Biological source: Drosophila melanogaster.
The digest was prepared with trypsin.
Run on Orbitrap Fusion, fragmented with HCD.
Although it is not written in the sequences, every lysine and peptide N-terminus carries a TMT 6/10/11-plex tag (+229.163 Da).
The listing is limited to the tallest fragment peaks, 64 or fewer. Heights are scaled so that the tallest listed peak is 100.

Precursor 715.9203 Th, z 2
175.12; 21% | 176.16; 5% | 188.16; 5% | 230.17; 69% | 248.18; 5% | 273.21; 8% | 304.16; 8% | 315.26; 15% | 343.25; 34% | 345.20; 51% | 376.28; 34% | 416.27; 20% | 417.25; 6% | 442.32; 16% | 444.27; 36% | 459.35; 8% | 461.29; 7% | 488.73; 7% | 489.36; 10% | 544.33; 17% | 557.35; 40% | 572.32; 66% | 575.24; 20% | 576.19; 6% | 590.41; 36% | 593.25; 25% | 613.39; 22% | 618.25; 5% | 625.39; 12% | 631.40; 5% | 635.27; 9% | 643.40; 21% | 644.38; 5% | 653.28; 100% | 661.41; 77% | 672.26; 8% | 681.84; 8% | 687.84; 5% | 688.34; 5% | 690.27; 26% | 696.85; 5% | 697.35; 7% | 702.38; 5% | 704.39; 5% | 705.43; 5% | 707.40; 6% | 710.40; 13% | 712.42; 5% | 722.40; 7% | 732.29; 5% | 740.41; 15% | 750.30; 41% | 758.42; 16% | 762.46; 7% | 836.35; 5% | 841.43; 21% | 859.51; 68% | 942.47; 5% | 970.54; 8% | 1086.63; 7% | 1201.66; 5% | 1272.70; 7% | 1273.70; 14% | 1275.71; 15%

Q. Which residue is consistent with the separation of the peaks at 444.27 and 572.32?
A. The distance between the peaks is 128.05, which fits the residue mass of glutamine (Q), 128.06.

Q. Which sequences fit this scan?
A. DVQPGDTLK, 0.90

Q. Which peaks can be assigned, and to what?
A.
mz,ion
376.28,y1
489.36,y2
590.41,y3
705.43,y4
762.46,y5
859.51,y6
1086.63,y8
345.20,b1
444.27,b2
572.32,b3
841.43,b6
942.47,b7
970.54,y7-NH3
416.27,a2
544.33,a3
707.40,p-NH3^2
230.17,whole tag